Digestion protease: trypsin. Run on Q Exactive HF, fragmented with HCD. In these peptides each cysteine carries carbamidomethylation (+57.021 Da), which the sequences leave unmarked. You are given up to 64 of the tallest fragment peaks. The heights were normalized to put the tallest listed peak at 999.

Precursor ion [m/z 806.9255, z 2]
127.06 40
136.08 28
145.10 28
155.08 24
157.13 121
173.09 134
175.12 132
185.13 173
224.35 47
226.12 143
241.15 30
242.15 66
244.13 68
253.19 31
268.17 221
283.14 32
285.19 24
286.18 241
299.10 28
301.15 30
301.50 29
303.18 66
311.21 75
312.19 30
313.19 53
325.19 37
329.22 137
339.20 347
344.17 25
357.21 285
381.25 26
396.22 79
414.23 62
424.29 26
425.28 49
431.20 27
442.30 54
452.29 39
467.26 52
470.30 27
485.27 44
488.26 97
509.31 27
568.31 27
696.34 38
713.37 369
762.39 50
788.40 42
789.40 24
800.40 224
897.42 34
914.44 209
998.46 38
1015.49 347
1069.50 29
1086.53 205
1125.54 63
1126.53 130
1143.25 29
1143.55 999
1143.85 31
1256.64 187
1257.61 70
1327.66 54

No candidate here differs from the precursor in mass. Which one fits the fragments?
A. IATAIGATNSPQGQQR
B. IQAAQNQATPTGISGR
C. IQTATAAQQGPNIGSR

A: IATAIGATNSPQGQQR. b and y ions matched: 15 for A, 3 for B and 3 for C.

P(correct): 99%
Fragment matches: 145.10 (internal AT-28), 155.08 (internal AT-18), 157.13 (a2), 173.09 (internal AT), 175.12 (y1), 185.13 (b2), 226.12 (internal PQ), 242.15 (internal AIG), 244.13 (internal ATA), 268.17 (b3-18), 283.14 (internal PQG), 286.18 (b3), 303.18 (y2), 313.19 (internal AIGA), 329.22 (a4), 339.20 (b4-18), 357.21 (b4), 442.30 (a5), 452.29 (b5-18), 470.30 (b5), 488.26 (y4), 509.31 (b6-18), 696.34 (y6-17), 713.37 (y6), 800.40 (y7), 897.42 (y8-17), 914.44 (y8), 998.46 (y9-17), 1015.49 (y9), 1069.50 (y10-17), 1086.53 (y10), 1125.54 (y11-18), 1126.53 (y11-17), 1143.55 (y11), 1256.64 (y12), 1327.66 (y13)